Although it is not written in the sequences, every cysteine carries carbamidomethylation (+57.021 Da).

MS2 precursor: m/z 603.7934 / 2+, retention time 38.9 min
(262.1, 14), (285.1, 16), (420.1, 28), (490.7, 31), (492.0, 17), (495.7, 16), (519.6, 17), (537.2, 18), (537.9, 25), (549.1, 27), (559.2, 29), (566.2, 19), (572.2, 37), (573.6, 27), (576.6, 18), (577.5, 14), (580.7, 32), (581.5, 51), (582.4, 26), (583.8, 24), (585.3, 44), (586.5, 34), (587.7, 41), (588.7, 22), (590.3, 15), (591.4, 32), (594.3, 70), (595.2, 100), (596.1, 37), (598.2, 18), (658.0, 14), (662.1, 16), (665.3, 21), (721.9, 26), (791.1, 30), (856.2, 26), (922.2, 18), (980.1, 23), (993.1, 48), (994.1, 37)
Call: NVAMELESASR (very strong, 99%)
Modified residues: none
Elemental formula: C48H83N15O19S
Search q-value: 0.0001
Fragment matches: 262.1 y(2), 285.1 b(3), 420.1 y(4), 549.1 y(5), 594.3 prec-H2O++, 658.0 b(6), 662.1 y(6), 791.1 y(7), 856.2 b(8)-H2O, 922.2 y(8), 993.1 y(9), 994.1 y(9) isotope

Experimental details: Proteolysis was carried out with trypsin. Fragmentation by CID. Fragment m/z values are accurate only to about 0.5.